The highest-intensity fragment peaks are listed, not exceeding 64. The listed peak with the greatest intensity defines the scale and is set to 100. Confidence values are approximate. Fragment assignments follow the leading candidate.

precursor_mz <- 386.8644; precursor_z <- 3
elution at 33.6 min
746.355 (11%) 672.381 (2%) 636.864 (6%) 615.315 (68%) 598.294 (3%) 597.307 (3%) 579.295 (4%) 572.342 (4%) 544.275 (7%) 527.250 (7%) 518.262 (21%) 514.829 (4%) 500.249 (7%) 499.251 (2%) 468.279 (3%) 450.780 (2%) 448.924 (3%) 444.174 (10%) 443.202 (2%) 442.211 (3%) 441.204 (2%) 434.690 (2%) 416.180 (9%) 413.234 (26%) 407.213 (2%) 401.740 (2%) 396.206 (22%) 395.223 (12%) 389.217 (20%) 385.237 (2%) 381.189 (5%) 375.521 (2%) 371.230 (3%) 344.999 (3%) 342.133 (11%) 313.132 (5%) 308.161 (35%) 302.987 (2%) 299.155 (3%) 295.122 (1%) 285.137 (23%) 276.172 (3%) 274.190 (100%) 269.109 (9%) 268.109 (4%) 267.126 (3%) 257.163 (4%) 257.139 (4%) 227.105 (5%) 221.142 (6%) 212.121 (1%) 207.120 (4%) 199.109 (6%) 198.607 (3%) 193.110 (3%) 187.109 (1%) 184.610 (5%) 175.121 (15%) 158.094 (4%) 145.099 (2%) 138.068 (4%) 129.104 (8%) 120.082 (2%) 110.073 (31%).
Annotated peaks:
m/z 110.073: imm. H
m/z 120.082: imm. F
m/z 158.094: y1-NH3
m/z 175.121: y1
m/z 198.607: b3-NH3(2+)
m/z 199.109: internal-PE-CO
m/z 207.120: b3(2+)
m/z 227.105: internal-PE
m/z 257.163: y2-NH3
m/z 269.109: internal-HM
m/z 274.190: y2
m/z 276.172: b2
m/z 285.137: internal-FH
m/z 299.155: y5-H2O(2+)
m/z 308.161: y5(2+)
m/z 342.133: internal-PED
m/z 381.189: prec-NH3(3+)
m/z 385.237: a3
m/z 389.217: y3
m/z 395.223: b3-H2O
m/z 396.206: b3-NH3
m/z 413.234: b3
m/z 416.180: internal-FHM
m/z 434.690: b7-NH3(2+)
m/z 441.204: internal-PEDV
m/z 442.211: y7(2+)
m/z 443.202: b7(2+)
m/z 500.249: y4-H2O
m/z 518.262: y4
m/z 527.250: b4-NH3
m/z 544.275: b4
m/z 597.307: y5-H2O
m/z 598.294: y5-NH3
m/z 615.315: y5
m/z 746.355: y6
Proposed peptides: {"KFHMPEDVR": "99%"}
Mods: none; Formula: C51H79N15O14S; Calculated monoisotopic mass: 1157.5652 Da; Mass error: +5.3 ppm; Share of listed intensity explained: 83%; From protein: Carbohydrate sulfotransferase 9 (CHST9, Q7L1S5); Organism: Homo sapiens; Order not shown by the fragments: K1-F2

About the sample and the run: The analysed material came from Homo sapiens. Method used for fragmentation: HCD.